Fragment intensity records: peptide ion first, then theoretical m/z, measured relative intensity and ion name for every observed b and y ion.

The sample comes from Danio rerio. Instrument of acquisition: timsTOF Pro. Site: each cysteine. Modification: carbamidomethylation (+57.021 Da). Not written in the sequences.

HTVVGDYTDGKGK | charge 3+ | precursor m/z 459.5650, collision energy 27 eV
	338.182, 60 <b3>
	389.251, 62 <y4>
	437.251, 49 <b4>
	494.272, 16 <b5>
	504.278, 100 <y5>
	523.233, 32 <b10^2>
	605.325, 78 <y6>
	609.299, 37 <b6>
	772.362, 13 <b7>
	883.416, 15 <y8>
	1039.505, 18 <y10>

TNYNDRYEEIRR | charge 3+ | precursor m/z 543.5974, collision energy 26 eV
	287.177, 37 <y4^2>
	331.220, 31 <y2>
	351.698, 42 <y5^2>
	379.161, 58 <b3>
	433.230, 56 <y6^2>
	444.304, 42 <y3>
	493.204, 18 <b4>
	511.281, 35 <y7^2>
	573.347, 43 <y4>
	608.231, 20 <b5>
	625.815, 62 <y9^2>
	649.786, 100 <b10^2>
	702.389, 8 <y5>
	707.347, 47 <y10^2>
	727.837, 21 <b11^2>
	764.332, 19 <b6>
	764.369, 42 <y11^2>
	927.396, 32 <b7>
	1056.438, 8 <b8>

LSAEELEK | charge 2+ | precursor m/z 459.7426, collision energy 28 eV
	276.155, 18 <y2>
	389.239, 32 <y3>
	518.282, 71 <y4>
	530.246, 56 <b5>
	647.325, 60 <y5>
	718.362, 100 <y6>
	772.372, 57 <b7>
	805.394, 42 <y7>

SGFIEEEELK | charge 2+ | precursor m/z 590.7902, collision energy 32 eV
	260.197, 100 <y2>
	292.129, 61 <b3>
	389.239, 44 <y3>
	405.213, 9 <b4>
	518.282, 48 <y4>
	534.256, 18 <b5>
	647.325, 56 <y5>
	663.298, 40 <b6>
	776.367, 75 <y6>
	792.341, 10 <b7>
	889.451, 91 <y7>
	1036.520, 42 <y8>
	1093.541, 13 <y9>

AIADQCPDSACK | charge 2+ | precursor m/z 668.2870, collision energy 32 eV
	256.166, 62 <b3>
	307.143, 32 <y2>
	371.193, 63 <b4>
	465.213, 28 <y4>
	499.251, 83 <b5>
	580.240, 100 <y5>
	659.282, 24 <b6>
	677.292, 39 <y6>
	756.334, 30 <b7>
	837.323, 43 <y7>
	965.382, 13 <y8>
	1080.408, 12 <y9>
	1151.446, 32 <y10>

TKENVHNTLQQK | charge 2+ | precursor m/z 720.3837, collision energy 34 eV
	230.150, 48 <b2>
	275.171, 61 <y2>
	359.193, 43 <b3>
	403.230, 57 <y3>
	473.235, 10 <b4>
	516.314, 100 <y4>
	572.304, 24 <b5>
	617.362, 28 <y5>
	709.363, 88 <b6>
	731.405, 49 <y6>
	823.406, 46 <b7>
	868.464, 47 <y7>
	924.453, 42 <b8>
	967.532, 43 <y8>
	1037.537, 12 <b9>
	1081.575, 18 <y9>
	1165.596, 11 <b10>
	1210.617, 13 <y10>

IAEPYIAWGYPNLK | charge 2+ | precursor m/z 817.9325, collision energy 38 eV
	185.128, 23 <b2>
	260.197, 34 <y2>
	411.224, 30 <b4>
	471.293, 100 <y4>
	574.287, 79 <b5>
	634.356, 8 <y5>
	687.371, 36 <b6>
	691.377, 48 <y6>
	758.408, 37 <b7>
	877.457, 9 <y7>
	944.488, 20 <b8>
	948.494, 16 <y8>
	1001.509, 54 <b9>
	1061.578, 21 <y9>
	1224.641, 21 <y10>
	1261.625, 35 <b11>
	1321.694, 46 <y11>
	1521.774, 8 <y13>

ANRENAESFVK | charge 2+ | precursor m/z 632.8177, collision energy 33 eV
	342.188, 34 <b3>
	393.250, 49 <y3>
	471.231, 15 <b4>
	480.282, 51 <y4>
	585.274, 78 <b5>
	609.324, 30 <y5>
	656.311, 18 <b6>
	680.361, 43 <y6>
	785.354, 80 <b7>
	794.404, 45 <y7>
	872.386, 78 <b8>
	923.447, 30 <y8>
	1019.454, 100 <b9>
	1118.522, 50 <b10>

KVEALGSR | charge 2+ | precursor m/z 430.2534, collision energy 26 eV
	228.171, 24 <b2>
	319.172, 9 <y3>
	357.213, 5 <b3>
	428.250, 23 <b4>
	432.257, 22 <y4>
	503.294, 55 <y5>
	632.336, 100 <y6>
	731.405, 100 <y7>

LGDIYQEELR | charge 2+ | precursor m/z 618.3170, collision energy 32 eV
	286.140, 100 <b3>
	288.203, 18 <y2>
	399.224, 22 <b4>
	417.246, 35 <y3>
	546.288, 65 <y4>
	562.287, 6 <b5>
	674.347, 84 <y5>
	690.346, 19 <b6>
	819.388, 14 <b7>
	837.410, 58 <y6>
	948.431, 5 <b8>
	950.494, 6 <y7>
	1061.515, 5 <b9>
	1065.521, 18 <y8>
	1122.543, 23 <y9>

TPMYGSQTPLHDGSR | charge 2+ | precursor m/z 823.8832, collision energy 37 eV
	319.172, 60 <y3>
	330.148, 33 <b3>
	434.199, 100 <y4>
	493.212, 38 <b4>
	550.233, 33 <b5>
	571.258, 34 <y5>
	637.265, 15 <b6>
	684.342, 8 <y6>
	765.324, 16 <b7>
	781.395, 79 <y7>
	866.371, 25 <b8>
	882.443, 15 <y8>
	1010.501, 48 <y9>
	1076.508, 8 <b10>
	1097.533, 11 <y10>
	1154.555, 34 <y11>
	1213.567, 23 <b11>
	1317.618, 16 <y12>
	1328.594, 30 <b12>